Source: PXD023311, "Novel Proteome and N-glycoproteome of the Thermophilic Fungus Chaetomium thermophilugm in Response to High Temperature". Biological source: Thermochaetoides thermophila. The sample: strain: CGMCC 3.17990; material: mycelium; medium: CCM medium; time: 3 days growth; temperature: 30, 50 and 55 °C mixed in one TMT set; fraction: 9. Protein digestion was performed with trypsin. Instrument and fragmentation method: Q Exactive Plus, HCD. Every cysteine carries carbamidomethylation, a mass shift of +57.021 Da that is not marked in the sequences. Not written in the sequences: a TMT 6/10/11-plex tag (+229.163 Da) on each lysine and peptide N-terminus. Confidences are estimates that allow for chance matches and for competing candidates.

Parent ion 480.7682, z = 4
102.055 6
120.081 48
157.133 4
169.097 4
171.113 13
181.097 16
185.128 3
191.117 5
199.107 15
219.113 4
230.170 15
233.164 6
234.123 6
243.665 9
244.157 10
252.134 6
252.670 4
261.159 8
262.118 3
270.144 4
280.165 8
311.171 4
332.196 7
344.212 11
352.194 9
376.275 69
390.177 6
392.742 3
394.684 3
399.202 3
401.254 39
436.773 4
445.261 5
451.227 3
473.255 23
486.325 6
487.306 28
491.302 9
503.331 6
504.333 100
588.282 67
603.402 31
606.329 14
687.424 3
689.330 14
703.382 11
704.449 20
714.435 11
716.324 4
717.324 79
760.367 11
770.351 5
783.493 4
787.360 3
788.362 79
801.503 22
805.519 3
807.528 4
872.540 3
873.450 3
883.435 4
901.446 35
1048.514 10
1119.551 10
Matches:
1) NEDEALFAPTVQK (prob. 99%)
Theoretical neutral mass: 1919.0406 Da; Precursor mass error: +1.6 ppm; Source protein: Hyaluronan/mRNA-binding protein domain-containing protein (CTHT_0022330, G0S428); Protein's organism: Chaetomium thermophilum; Order not shown by the fragments: none
Peaks accounted for:
| m/z | ion |
|---|---|
| 504.333 | y2 |
| 788.362 | b5 |
| 717.324 | b4 |
| 376.275 | y1 |
| 588.282 | b3 |
| 120.081 | immonium F |
| 401.254 | y5 2+ |
| 901.446 | b6 |
| 603.402 | y3 |
| 487.306 | y2-NH3 |
| 473.255 | b2 |
| 801.503 | y5 |
| 704.449 | y4 |
| 181.097 | internal-PT-H2O |
| 199.107 | internal-PT |
| 230.170 | tag ion |
| 689.330 | a4 |
| 171.113 | internal-PT-CO |
| 760.367 | a5 |
| 344.212 | b1 |
| 244.157 | y2-NH3 2+ |
| 1119.551 | b8 |
| 1048.514 | b7 |
| 261.159 | internal-LF |
| 332.196 | internal-ALF |
| 233.164 | internal-LF-CO |
| 102.055 | immonium E |
| 252.134 | internal-APT-H2O |
| 486.325 | y2-H2O |
| 770.351 | b5-H2O |
| 445.261 | a2 |
| 191.117 | internal-FA-CO |
| 252.670 | y2 2+ |
| 436.773 | y6 2+ |
| 883.435 | b6-H2O |
| 270.144 | internal-APT |
| 219.113 | internal-FA |
| 157.133 | internal-AL-CO |
| 783.493 | y5-H2O |
| 169.097 | internal-AP |
| 872.540 | y6 |
| 392.742 | y5-NH3 2+ |
| 873.450 | a6 |
| 687.424 | y4-NH3 |
| 185.128 | internal-AL |